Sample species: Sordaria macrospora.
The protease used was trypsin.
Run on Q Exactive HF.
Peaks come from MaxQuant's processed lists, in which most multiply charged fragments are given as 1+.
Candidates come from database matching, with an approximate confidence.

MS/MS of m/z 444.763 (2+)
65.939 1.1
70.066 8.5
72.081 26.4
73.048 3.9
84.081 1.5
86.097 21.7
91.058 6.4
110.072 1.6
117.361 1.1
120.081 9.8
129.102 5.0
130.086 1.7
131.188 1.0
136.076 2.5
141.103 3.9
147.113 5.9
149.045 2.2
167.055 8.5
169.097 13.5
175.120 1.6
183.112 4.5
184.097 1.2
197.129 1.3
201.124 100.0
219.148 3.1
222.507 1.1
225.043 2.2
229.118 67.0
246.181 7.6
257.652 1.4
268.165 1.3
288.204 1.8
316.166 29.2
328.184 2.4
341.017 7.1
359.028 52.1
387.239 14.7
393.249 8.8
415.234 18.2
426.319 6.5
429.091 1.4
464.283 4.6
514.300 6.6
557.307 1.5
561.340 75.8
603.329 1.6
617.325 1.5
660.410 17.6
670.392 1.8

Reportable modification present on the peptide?
No, there is none to report.

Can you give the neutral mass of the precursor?
Multiplying (m/z − 1.00728) by 2 gives a neutral mass of 887.511 Da.

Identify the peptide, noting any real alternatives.
DLVPAFVK, probability 99%

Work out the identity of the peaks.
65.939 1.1 unknown
70.066 8.5 imm. P
72.081 26.4 imm. V
73.048 3.9 unknown
84.081 1.5 imm. K-NH3
86.097 21.7 imm. L/I
91.058 6.4 unknown
110.072 1.6 unknown
117.361 1.1 unknown
120.081 9.8 imm. F
129.102 5.0 y1-H2O+
130.086 1.7 y1-NH3+
131.188 1.0 unknown
136.076 2.5 unknown
141.103 3.9 int. PA-CO
147.113 5.9 y1+
149.045 2.2 unknown
167.055 8.5 unknown
169.097 13.5 int. PA
175.120 1.6 unknown
183.112 4.5 unknown
184.097 1.2 unknown
197.129 1.3 int. VP
201.124 100.0 a2+
219.148 3.1 unknown
222.507 1.1 unknown
225.043 2.2 unknown
229.118 67.0 b2+
246.181 7.6 y2+
257.652 1.4 unknown
268.165 1.3 int. VPA
288.204 1.8 unknown
316.166 29.2 int. PAF
328.184 2.4 b3+
341.017 7.1 unknown
359.028 52.1 unknown
387.239 14.7 unknown
393.249 8.8 y3+
415.234 18.2 int. VPAF
426.319 6.5 unknown
429.091 1.4 unknown
464.283 4.6 y4+
514.300 6.6 unknown
557.307 1.5 unknown
561.340 75.8 y5+
603.329 1.6 unknown
617.325 1.5 unknown
660.410 17.6 y6+
670.392 1.8 unknown